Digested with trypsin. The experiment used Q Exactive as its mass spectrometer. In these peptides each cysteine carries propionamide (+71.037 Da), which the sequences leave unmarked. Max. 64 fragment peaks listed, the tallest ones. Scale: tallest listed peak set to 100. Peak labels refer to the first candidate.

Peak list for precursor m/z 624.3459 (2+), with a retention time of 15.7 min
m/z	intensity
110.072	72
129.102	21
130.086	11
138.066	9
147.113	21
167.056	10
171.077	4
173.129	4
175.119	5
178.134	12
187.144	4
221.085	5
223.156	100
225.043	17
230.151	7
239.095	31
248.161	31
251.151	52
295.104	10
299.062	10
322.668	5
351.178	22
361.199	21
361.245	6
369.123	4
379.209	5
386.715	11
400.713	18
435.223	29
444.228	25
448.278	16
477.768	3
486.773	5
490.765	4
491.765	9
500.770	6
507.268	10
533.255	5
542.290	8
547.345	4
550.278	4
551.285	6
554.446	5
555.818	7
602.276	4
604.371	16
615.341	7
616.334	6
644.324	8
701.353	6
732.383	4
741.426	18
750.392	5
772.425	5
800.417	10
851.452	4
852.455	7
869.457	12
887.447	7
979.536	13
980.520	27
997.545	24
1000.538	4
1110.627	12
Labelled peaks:
y1 +K 147.113
y2 +T 248.161
y3 +L 361.245
y4 +S 448.278
y5 +V 547.345
y6 +G 604.371
y7 +H 741.426
y9 +QQ 997.545
y10 +I 1110.627
y10 2+ 555.818
b2 +HI 251.151
b3 +Q 379.209
b4 +Q 507.268
b5 +H 644.324
b5 2+ 322.668
b6 +G 701.353
b6 2+ 351.178
b7 +V 800.417
b7 2+ 400.713
b8 +S 887.447
b8 2+ 444.228
b9 +L 1000.538
b9 2+ 500.770
y1-H2O 129.102
y1-NH3 130.086
y2-H2O 230.151
y8-NH3 852.455
y9-H2O 979.536
y9-NH3 980.520
y9-NH3 2+ 490.765
b3-H2O 361.199
b8-H2O 2+ 435.223
b9-H2O 2+ 491.765
b10-H2O 2+ 542.290
a2 223.156
a5 616.334
a7 772.425
p-H2O 2+ 615.341
immonium H 110.072
Candidate: HIQQHGVSLTK
ID confidence: 99%
Calculated mass: 1246.6782 Da
Precursor mass error: -0.8 ppm
Matched intensity: 78%
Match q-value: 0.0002
Observed mass: 1246.677 Da
Residues the ladder does not order: none